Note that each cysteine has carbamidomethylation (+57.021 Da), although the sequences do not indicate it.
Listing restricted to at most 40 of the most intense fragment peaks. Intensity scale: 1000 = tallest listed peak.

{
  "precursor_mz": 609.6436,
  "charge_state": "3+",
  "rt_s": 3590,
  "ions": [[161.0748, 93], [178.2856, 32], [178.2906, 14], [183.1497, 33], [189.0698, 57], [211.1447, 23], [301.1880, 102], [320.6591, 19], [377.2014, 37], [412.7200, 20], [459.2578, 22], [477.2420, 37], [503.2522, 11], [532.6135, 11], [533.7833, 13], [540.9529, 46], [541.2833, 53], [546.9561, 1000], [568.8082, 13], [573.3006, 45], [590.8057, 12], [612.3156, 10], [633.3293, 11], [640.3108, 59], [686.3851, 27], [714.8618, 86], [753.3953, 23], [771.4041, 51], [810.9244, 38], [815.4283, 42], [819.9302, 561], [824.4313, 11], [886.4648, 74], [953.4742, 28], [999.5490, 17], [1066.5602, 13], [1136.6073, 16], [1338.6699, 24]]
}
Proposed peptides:
  GMPLYEHIAELNGTPGK: secure
Modifications: none | Chemical formula: C81H127N21O25S | Calculated monoisotopic mass: 1825.9033 Da | Error: +3.1 ppm | Share of listed intensity explained: 86% | Organism: Escherichia coli
Ions assigned: 161.07 -> a2 | 183.15 -> internal PL-CO | 189.07 -> b2 | 211.14 -> internal PL | 301.19 -> y3 | 459.26 -> y5 | 503.25 -> internal PLYE | 546.96 -> y15+++ | 568.81 -> y11++ | 573.30 -> y6 | 633.33 -> y12++ | 640.31 -> internal PLYEH | 686.39 -> y7 | 714.86 -> y13++ | 753.40 -> internal PLYEHI | 771.40 -> y14++ | 810.92 -> y15-H2O++ | 815.43 -> y8 | 819.93 -> y15++ | 886.46 -> y9 | 999.55 -> y10 | 1136.61 -> y11

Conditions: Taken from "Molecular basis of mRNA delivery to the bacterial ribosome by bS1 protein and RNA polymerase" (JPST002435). The analysed material came from Escherichia coli. Recorded for this sample: fraction: peptide SEC fraction 9. enzyme=trypsin. Mass spectrometer Orbitrap Fusion Lumos, fragmentation HCD.